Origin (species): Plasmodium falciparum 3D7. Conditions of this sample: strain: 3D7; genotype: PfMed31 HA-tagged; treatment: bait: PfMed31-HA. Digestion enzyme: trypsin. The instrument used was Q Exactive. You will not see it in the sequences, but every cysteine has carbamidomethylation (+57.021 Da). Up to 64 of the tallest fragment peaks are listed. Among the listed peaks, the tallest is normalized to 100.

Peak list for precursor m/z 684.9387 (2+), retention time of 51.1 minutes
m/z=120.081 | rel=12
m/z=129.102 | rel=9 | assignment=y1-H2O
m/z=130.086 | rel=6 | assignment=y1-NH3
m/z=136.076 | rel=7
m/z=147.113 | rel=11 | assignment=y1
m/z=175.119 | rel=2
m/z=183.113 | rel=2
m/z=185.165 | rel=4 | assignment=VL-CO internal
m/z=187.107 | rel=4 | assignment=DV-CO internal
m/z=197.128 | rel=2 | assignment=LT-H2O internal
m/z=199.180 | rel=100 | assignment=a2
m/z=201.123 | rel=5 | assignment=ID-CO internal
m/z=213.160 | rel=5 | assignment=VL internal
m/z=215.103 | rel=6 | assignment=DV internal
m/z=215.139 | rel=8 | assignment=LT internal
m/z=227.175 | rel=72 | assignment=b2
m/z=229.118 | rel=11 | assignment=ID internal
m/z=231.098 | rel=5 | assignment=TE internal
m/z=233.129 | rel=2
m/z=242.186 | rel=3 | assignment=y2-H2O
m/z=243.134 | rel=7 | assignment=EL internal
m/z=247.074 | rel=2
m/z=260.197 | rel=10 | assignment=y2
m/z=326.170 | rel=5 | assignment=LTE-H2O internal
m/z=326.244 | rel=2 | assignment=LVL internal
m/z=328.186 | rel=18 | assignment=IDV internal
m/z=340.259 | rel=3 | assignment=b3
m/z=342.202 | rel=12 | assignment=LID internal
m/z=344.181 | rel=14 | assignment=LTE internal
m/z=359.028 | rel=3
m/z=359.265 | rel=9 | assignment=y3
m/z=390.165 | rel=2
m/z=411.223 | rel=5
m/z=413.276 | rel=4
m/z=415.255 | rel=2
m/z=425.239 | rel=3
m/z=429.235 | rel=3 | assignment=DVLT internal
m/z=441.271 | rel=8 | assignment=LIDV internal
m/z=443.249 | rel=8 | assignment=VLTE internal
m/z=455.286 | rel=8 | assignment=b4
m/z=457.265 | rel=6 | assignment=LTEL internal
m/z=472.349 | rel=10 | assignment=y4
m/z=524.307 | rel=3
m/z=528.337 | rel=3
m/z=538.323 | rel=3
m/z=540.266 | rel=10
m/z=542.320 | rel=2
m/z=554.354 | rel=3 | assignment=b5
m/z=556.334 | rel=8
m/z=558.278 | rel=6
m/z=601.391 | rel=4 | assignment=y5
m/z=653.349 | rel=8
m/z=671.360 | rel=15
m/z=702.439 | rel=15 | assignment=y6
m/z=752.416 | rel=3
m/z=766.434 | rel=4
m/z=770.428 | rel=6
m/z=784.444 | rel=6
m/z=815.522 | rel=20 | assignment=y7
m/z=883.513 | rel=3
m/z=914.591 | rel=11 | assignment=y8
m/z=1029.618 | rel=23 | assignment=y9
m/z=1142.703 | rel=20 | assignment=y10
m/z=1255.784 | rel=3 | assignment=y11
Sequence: ILIDVLTELVLK - 0.99
Elemental formula: C65H117N13O18
Calculated monoisotopic mass: 1367.8640 Da
Precursor error: -0.8 ppm
Bond coverage: 11 of 11
From protein: tryptophan--tRNA ligase (PF3D7_1336900, Q8IDW3)
Taxon: Plasmodium falciparum
Precursor neutral mass: 1367.863 Da
Order taken from the database: none